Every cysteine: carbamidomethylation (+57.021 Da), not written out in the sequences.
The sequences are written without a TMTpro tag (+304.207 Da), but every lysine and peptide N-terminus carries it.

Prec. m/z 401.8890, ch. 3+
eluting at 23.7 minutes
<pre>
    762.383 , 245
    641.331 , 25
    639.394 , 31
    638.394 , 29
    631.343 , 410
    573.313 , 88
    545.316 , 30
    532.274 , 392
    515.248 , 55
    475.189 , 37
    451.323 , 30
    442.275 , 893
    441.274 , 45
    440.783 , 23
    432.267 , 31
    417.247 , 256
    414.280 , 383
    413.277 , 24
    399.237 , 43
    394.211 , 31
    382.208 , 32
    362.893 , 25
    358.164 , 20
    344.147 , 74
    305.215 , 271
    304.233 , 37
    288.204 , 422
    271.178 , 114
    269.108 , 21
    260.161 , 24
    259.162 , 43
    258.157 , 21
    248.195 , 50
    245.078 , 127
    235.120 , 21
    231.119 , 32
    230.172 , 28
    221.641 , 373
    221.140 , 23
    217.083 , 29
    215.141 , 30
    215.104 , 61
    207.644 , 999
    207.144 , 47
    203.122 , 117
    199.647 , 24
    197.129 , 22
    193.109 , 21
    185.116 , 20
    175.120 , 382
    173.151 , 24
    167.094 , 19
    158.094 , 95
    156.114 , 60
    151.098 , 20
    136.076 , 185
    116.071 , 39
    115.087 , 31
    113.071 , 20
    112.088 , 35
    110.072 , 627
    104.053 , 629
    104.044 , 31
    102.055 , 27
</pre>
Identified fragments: [(175.120, "y1+"), (288.204, "y2+"), (417.247, "y3+"), (532.274, "y4+"), (631.343, "y5+"), (762.383, "y6+"), (442.275, "b1+"), (221.641, "b1++"), (573.313, "b2+"), (394.211, "b4++"), (158.094, "y1-NH3+"), (271.178, "y2-NH3+"), (399.237, "y3-H2O+"), (515.248, "y4-NH3+"), (414.280, "a1+"), (545.316, "a2+"), (203.122, "int(MV-CO)"), (215.104, "int(VD)"), (217.083, "int(DE-CO)"), (231.119, "int(MV)"), (245.078, "int(DE)"), (344.147, "int(VDE)"), (358.164, "int(DEI)"), (475.189, "int(MVDE)"), (102.055, "imm E"), (104.053, "imm M"), (110.072, "imm H"), (112.088, "imm R-NH3"), (305.215, "whole tag")]
Best hit: HMVDEIR
Conf.: 99%
Modified residues: only the fixed ones; Chemical formula: C45[13C]7H87N13[15N]2O15S; Calculated mass: 1202.6402 Da; Share of listed intensity explained: 75%; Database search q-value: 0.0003; Source protein: Nesprin-1 (Syne1, Q6ZWR6); Organism: Mus musculus; Neutral mass: 1202.645 Da; Stretches of unproven order: none

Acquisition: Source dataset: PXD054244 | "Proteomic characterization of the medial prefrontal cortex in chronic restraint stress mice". The sample was obtained from Mus musculus. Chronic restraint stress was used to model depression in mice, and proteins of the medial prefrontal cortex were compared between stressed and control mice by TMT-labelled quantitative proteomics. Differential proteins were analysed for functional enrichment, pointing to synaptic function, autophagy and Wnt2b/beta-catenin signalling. Digestion of the proteins employed trypsin. The peptides were measured on Orbitrap Fusion Lumos.